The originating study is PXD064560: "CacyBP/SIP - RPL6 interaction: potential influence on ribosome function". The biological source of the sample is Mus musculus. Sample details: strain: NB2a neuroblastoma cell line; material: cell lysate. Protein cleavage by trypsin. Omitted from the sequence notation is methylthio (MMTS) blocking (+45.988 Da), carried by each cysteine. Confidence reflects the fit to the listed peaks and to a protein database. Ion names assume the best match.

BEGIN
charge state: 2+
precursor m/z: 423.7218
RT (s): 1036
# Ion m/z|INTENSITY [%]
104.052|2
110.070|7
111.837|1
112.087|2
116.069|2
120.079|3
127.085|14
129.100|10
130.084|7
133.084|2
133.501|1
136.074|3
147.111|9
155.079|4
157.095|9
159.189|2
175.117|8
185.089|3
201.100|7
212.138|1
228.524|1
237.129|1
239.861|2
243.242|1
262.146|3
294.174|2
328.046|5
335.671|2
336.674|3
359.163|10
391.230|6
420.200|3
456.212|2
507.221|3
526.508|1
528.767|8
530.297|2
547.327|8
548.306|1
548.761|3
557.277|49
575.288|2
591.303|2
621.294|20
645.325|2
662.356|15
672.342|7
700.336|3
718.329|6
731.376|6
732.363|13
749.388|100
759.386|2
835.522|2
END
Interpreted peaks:
112.087 → immonium R-NH3
120.079 → immonium F
129.100 → y1-H2O
130.084 → y1-NH3
147.111 → y1
157.095 → a2
185.089 → b2
294.174 → y2
359.163 → SDR internal
391.230 → y3
456.212 → b4
530.297 → y4-NH3
547.327 → y4
645.325 → y5-NH3
662.356 → y5
672.342 → a6
700.336 → b6
731.376 → y6-H2O
732.363 → y6-NH3
749.388 → y6
Top hit: PSDRPFK, probability 99%
Elemental formula: C38H59N11O11
Calculated monoisotopic mass: 845.4396 Da
Error: -12.4 ppm
Matched intensity: 56%
Cleavages seen: 6 of 6
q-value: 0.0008
Protein's organism: Mus musculus
Stretches of unproven order: none